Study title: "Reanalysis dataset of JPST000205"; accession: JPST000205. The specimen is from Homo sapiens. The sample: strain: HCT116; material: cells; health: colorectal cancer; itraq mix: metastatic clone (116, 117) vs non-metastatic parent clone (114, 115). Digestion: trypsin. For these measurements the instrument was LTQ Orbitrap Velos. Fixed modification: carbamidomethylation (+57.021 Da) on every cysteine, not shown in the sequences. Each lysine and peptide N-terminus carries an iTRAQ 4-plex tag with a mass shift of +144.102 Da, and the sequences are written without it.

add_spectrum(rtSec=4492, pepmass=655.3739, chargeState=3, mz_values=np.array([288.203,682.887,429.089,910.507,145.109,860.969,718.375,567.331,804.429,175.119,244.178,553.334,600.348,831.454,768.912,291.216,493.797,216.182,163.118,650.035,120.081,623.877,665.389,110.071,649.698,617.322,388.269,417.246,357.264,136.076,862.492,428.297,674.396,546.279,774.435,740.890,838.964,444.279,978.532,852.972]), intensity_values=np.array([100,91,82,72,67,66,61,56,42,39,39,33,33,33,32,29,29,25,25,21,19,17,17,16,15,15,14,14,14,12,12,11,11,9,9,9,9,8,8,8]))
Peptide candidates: {"VLAGDKNFITAEELR": 0.99}
Elemental formula: C82[13C]6H146N22[15N]2O26
Intensity explained: 74%
Peaks accounted for: 120.081 immonium F, 145.109 whole tag, 175.119 y1, 216.182 a1, 244.178 b1, 288.203 y2, 357.264 b2, 417.246 y3, 428.297 b3, 493.797 b7^2, 546.279 y4, 567.331 b8^2, 600.348 b5, 617.322 y5, 623.877 b9^2, 649.698 precursor-NH3^3, 650.035 precursor-NH3^3 isotope, 665.389 b10-H2O^2, 674.396 b10^2, 682.887 y10^2, 718.375 y6, 768.912 y12^2, 774.435 b12^2, 804.429 y13^2, 831.454 y7, 838.964 b13^2, 860.969 y14^2, 978.532 y8